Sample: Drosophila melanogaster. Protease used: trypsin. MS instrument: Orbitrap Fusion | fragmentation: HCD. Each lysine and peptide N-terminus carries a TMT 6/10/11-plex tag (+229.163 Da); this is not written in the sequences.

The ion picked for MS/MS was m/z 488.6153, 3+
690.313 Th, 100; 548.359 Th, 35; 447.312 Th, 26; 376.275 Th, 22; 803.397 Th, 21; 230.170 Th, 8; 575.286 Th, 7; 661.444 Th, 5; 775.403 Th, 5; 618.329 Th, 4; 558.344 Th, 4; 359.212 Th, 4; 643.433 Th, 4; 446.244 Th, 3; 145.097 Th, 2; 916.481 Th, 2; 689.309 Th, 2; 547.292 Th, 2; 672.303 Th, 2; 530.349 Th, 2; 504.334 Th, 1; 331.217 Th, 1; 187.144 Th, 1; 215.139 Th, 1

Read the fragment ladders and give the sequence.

The precursor at m/z 488.6153, charge 3+, has a neutral mass of 1462.824 Da.

y fragments, read from the C-terminus, starting with one water and one proton (19.018):
y1 376.275: +357.257 = K(+229.16)
y2 447.312: +71.037 = A
y3 548.359: +101.047 = T
y4 661.444: +113.085 = L/I
The last y ion falls 802.39 short of MH+, which corresponds to an unassigned stretch

The b ladder begins at 1.007 (a proton) and is read from the N-terminus:
b1 359.212: +358.205 = E with the terminal +229.16
b2 446.244: +87.032 = S
b3 575.286: +129.042 = E
b4 690.313: +115.027 = D
b5 803.397: +113.084 = L/I
b6 916.481: +113.084 = L/I
The gap from the last b ion to the whole peptide (MH+, less water) is 529.34, which corresponds to an unassigned stretch

Match: ESEDILTAK, calculated mass 1462.828 Da. These steps cannot tell L from I.

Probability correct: 99%
Fragment annotation: 376.28 -> y1, 447.31 -> y2, 548.36 -> y3, 661.44 -> y4, 359.21 -> b1, 446.24 -> b2, 575.29 -> b3, 690.31 -> b4, 803.40 -> b5, 916.48 -> b6, 530.35 -> y3-H2O, 643.43 -> y4-H2O, 672.30 -> b4-H2O, 331.22 -> a1, 547.29 -> a3, 775.40 -> a5, 187.14 -> int LT-CO, 215.14 -> int LT, 230.17 -> intact tag